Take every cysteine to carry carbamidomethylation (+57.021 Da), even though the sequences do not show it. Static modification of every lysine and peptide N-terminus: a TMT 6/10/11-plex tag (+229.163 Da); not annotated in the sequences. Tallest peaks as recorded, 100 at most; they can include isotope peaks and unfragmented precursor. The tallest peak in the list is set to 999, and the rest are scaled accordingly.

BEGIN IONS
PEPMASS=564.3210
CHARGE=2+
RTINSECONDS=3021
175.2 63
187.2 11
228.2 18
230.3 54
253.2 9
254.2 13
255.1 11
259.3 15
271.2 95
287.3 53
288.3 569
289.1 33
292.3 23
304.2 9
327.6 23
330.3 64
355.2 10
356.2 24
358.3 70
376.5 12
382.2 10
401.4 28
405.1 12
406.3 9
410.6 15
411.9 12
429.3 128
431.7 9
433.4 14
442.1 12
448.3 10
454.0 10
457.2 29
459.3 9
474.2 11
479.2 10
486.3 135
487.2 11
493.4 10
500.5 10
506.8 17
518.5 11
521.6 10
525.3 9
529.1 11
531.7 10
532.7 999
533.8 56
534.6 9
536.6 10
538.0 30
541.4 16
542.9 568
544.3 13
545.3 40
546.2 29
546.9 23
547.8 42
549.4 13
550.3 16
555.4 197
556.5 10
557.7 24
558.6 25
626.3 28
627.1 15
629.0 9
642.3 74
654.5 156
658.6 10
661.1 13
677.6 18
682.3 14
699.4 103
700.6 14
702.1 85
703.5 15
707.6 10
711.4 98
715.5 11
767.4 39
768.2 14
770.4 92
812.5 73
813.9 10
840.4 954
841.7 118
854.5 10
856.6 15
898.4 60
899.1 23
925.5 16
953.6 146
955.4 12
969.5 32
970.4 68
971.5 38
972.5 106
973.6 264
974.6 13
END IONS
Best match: GAAGPAGELR (99%)
Modified residues: only the fixed ones
Monoisotopic mass: 1126.6298 Da
Mass error: -2.1 ppm
Intensity explained: 47%
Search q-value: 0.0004
Protein: Nucleolar protein 10 (PAPYR_9278, A0ABQ8UDI8)
Protein positions: 911-920
Precursor neutral mass: 1126.627 Da
Annotated peaks:
175.2  y1
271.2  y2-NH3
287.3  b1
288.3  y2
330.3  a2
358.3  b2
429.3  b3
457.2  y4-NH3
486.3  b4
487.2  b4 M+1
545.3  y5
626.3  a6
642.3  y6
654.5  b6
699.4  y7
711.4  b7
770.4  y8
812.5  a8
840.4  b8
841.7  y9
953.6  b9

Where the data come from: Sample: Paratrimastix pyriformis. Conditions of this sample: material: cells; tmt channels: differential centrifugation subcellular fractions (LOPIT). The digestion used trypsin. The measurements used Orbitrap Fusion as the mass spectrometer and CID for fragmentation. Fragments were measured at unit resolution, so match them within 0.5 m/z.